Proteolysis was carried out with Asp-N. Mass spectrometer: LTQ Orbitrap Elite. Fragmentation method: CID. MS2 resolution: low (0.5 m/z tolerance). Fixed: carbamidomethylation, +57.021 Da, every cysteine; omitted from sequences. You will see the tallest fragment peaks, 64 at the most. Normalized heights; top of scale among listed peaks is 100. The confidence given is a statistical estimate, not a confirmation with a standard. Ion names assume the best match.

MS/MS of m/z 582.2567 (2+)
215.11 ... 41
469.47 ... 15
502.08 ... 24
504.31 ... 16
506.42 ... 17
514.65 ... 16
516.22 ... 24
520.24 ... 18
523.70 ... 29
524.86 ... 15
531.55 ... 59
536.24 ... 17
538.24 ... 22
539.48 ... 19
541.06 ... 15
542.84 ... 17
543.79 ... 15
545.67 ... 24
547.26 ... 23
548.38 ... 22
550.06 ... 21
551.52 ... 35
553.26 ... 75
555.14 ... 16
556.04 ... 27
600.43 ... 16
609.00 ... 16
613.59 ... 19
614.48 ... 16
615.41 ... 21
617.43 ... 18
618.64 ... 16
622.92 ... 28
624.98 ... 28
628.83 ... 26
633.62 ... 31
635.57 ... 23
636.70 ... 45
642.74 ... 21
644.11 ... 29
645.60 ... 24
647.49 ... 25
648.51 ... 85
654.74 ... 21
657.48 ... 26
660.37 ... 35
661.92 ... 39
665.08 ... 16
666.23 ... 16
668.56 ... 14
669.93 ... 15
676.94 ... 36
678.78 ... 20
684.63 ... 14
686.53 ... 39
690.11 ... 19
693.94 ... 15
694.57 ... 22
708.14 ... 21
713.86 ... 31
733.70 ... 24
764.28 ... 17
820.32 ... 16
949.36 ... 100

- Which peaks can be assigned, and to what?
  215.11 [y2], 504.31 [y4], 531.55 [b5], 633.62 [y5], 660.37 [b6], 764.28 [y6], 820.32 [b7], 949.36 [b8]

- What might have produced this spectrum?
    DGKVMECEPV (almost certain)

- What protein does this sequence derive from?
  Urease (ure1, O00084), residues 814 to 823.